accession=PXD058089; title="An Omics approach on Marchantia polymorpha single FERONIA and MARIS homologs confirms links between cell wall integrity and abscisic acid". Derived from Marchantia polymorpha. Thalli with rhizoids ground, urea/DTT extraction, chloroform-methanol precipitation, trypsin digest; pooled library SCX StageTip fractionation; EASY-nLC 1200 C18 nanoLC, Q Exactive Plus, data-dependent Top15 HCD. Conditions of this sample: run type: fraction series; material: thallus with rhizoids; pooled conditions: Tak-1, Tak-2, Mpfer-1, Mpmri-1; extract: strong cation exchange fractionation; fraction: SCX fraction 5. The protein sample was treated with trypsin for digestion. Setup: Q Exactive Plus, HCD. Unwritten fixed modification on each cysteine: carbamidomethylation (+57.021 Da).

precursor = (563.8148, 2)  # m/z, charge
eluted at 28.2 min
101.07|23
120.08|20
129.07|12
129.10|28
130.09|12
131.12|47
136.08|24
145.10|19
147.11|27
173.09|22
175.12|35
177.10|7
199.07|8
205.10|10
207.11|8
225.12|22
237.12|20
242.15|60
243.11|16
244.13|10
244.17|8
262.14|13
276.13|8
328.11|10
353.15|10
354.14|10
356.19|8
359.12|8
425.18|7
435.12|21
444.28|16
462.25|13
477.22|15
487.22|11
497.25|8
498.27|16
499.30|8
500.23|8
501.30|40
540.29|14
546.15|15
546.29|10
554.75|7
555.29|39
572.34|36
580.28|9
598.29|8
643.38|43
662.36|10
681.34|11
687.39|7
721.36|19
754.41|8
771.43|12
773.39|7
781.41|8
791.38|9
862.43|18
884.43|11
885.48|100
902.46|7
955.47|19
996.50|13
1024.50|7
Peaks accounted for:
885.48: y9
242.15: b2
643.38: y7
501.30: y5
555.29: b5
572.34: y6
129.10: y1-H2O
147.11: y1
101.07: imm(Q)
225.12: b2-NH3
498.27: y10-H2O(2+)
243.11: int. QN
444.28: y4
129.07: int. AG
771.43: y8
130.09: y1-NH3
356.19: b3
754.41: y8-NH3
Suggested sequence: LQNQAAGPSLK
ID confidence: 99%
PTMs: none
Theoretical neutral mass: 1125.6142 Da
Precursor mass error: +0.7 ppm
Cleavages seen: 7 of 10
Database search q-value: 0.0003
Organism: Marchantia polymorpha
Measured neutral mass: 1125.615 Da
Order not shown by the fragments: L1-Q2, P8-L10